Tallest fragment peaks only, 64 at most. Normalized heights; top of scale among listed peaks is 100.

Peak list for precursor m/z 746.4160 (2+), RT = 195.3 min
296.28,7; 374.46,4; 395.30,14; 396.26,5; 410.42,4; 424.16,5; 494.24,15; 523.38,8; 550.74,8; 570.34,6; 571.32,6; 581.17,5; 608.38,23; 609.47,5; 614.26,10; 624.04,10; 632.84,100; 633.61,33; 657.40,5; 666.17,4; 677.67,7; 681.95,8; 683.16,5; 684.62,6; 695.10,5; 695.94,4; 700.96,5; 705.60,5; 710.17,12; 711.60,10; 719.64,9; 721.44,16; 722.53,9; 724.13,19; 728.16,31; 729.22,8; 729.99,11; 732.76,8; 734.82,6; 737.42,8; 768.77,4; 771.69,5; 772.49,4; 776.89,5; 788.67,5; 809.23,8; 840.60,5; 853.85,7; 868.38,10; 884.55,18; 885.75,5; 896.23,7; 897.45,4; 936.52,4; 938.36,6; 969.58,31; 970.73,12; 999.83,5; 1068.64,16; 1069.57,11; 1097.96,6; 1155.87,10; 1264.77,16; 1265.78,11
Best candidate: INPVVTFLNVGYR
Assignment confidence: secure
Formula: C70H110N18O18
Bond coverage: 8 of 12
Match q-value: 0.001
Precursor neutral mass: 1490.817 Da
What each peak is:
296.28,7 = ?; 374.46,4 = ?; 395.30,14 = y3; 396.26,5 = ?; 410.42,4 = ?; 424.16,5 = b4; 494.24,15 = y4; 523.38,8 = b5; 550.74,8 = ?; 570.34,6 = ?; 571.32,6 = ?; 581.17,5 = ?; 608.38,23 = y5; 609.47,5 = y5 13C; 614.26,10 = ?; 624.04,10 = y11-H2O++; 632.84,100 = y11++; 633.61,33 = ?; 657.40,5 = ?; 666.17,4 = ?; 677.67,7 = ?; 681.95,8 = ?; 683.16,5 = ?; 684.62,6 = ?; 695.10,5 = ?; 695.94,4 = ?; 700.96,5 = ?; 705.60,5 = ?; 710.17,12 = ?; 711.60,10 = ?; 719.64,9 = ?; 721.44,16 = y6; 722.53,9 = y6 13C; 724.13,19 = ?; 728.16,31 = ?; 729.22,8 = ?; 729.99,11 = ?; 732.76,8 = ?; 734.82,6 = ?; 737.42,8 = p-H2O++; 768.77,4 = ?; 771.69,5 = ?; 772.49,4 = ?; 776.89,5 = ?; 788.67,5 = ?; 809.23,8 = ?; 840.60,5 = ?; 853.85,7 = ?; 868.38,10 = y7; 884.55,18 = b8; 885.75,5 = b8 13C; 896.23,7 = ?; 897.45,4 = ?; 936.52,4 = ?; 938.36,6 = ?; 969.58,31 = y8; 970.73,12 = y8 13C; 999.83,5 = ?; 1068.64,16 = y9; 1069.57,11 = y9 13C; 1097.96,6 = ?; 1155.87,10 = ?; 1264.77,16 = y11; 1265.78,11 = y11 13C

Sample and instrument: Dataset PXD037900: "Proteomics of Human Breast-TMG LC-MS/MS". The protein sample was treated with trypsin for digestion. Fragmentation by CID. Expect fragment mass errors of up to 0.5 m/z.